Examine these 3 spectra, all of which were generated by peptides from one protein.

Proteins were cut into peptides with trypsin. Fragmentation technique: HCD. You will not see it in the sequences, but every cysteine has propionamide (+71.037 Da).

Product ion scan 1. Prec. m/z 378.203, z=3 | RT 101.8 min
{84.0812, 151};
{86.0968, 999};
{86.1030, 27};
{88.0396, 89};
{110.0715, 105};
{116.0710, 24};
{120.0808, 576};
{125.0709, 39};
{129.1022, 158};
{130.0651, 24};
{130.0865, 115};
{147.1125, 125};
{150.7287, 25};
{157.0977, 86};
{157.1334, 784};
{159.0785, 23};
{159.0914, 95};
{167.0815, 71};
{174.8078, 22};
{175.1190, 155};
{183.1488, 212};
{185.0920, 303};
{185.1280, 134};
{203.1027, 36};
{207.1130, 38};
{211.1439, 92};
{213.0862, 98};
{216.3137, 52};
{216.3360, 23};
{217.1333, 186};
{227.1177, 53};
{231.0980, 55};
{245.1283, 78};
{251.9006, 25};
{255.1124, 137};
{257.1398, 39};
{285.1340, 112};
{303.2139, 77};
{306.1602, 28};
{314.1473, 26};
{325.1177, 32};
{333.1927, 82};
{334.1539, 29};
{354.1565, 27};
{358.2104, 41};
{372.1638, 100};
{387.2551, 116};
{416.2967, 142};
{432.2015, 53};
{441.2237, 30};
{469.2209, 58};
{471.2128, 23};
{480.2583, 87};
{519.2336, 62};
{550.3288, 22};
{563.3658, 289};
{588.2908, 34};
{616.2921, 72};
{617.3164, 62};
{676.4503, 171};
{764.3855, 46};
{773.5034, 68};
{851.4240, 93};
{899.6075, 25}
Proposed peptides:
  ALPSFHFWK (99%)
Ion assignments: 147.11: y1 +K, 333.19: y2 +W, 480.26: y3 +F, 617.32: y4 +H, 764.39: y5 +F, 851.42: y6 +S, 185.13: b2 +AL, 129.10: y1-H2O, 130.09: y1-NH3, 157.13: a2, 157.10: PS-CO internal, 167.08: PS-H2O internal, 183.15: LP-CO internal, 185.09: PS internal, 211.14: LP internal, 257.14: FH-CO internal, 285.13: FH internal, 306.16: FW-CO internal, 334.15: FW internal, 354.16: SFH-H2O internal, 372.16: SFH internal, 432.20: FHF internal, 469.22: PSFH internal, 471.21: HFW internal, 519.23: SFHF internal, 84.08: immonium K-NH3, 86.10: immonium L/I, 110.07: immonium H, 120.08: immonium F, 159.09: immonium W
Another precursor seems to contribute: DPFPLFLKR [z=3] - 175.12: y1, 213.09: b2, 303.21: y2, 416.30: y3, 563.37: y4, 676.45: y5, 773.50: y6

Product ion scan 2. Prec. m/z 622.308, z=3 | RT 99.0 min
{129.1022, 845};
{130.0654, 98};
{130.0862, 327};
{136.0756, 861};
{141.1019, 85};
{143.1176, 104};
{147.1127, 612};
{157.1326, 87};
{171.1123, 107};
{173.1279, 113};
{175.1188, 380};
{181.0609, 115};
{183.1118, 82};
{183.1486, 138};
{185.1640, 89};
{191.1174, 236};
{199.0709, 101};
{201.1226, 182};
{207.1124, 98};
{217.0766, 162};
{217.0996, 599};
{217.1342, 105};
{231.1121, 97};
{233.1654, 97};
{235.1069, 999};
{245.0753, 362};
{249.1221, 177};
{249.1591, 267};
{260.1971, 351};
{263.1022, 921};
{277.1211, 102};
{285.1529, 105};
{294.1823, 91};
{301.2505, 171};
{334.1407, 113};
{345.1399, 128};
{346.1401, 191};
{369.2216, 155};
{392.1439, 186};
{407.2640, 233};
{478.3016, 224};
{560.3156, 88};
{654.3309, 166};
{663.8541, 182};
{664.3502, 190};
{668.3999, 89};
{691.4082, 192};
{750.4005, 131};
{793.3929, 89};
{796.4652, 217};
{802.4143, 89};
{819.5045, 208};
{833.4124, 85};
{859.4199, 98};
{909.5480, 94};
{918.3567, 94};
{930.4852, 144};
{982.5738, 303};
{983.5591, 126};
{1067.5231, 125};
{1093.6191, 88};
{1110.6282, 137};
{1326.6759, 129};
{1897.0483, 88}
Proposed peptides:
  FDEFSEQYKNVAFLK (99%)
Ion assignments: 147.11: y1 +K, 260.20: y2 +L, 407.26: y3 +F, 478.30: y4 +A, 691.41: y6 +NV, 819.50: y7 +K, 982.57: y8 +Y, 1110.63: y9 +Q, 663.85: y11++ +SE, 859.42: y14++ +DEF, 263.10: b2 +FD, 392.14: b3 +E, 129.10: y1-H2O, 130.09: y1-NH3, 793.39: y13-NH3++, 235.11: a2, 143.12: VA-CO internal, 171.11: VA internal, 245.08: DE internal, 285.15: NVA internal, 345.14: SEQ internal, 136.08: immonium Y, 664.35: y11++ M+1

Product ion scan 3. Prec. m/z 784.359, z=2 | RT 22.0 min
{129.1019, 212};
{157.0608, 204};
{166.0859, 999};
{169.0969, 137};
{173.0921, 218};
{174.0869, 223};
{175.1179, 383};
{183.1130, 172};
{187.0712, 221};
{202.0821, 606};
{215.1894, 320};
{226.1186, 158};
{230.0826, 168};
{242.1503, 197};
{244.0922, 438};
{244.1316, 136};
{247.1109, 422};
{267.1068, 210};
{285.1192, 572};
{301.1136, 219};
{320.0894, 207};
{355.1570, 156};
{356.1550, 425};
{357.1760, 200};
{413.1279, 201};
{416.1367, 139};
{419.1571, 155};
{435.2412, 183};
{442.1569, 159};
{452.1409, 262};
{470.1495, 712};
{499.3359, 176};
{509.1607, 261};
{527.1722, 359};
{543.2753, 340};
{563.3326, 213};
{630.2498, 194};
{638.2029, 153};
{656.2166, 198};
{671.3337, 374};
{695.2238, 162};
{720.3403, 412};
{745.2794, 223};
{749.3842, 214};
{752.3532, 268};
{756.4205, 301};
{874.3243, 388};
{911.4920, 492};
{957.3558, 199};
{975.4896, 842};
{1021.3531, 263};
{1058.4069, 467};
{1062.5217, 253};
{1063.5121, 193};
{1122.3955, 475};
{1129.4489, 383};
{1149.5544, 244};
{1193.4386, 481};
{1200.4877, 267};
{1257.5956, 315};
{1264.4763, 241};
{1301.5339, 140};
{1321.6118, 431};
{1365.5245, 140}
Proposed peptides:
  VM(ox)GDSSPEADKLM(ox)R (99%)
Ion assignments: 175.12: y1 +R, 435.24: y3 +LM(ox), 563.33: y4 +K, 749.38: y6 +AD, 975.49: y8 +PE, 1062.52: y9 +S, 1149.55: y10 +S, 1321.61: y12 +GD, 247.11: b2 +VM(ox), 419.16: b4 +GD, 499.34: y4-CH4SO, 911.49: y8-CH4SO, 1257.60: y12-CH4SO, 183.11: b2-CH4SO, 752.35: precursor-CH4SO++

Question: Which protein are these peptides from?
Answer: Thioredoxin domain-containing protein (PANT1444_LOCUS9304, A0A7S0HKB6, Phaeocystis antarctica).

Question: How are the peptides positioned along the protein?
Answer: FDEFSEQYKNVAFLK (82-96), VMGDSSPEADKLMR (97-110), ALPSFHFWK (116-124).

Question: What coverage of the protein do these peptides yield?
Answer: Of 149 residues, they cover 38 (26%).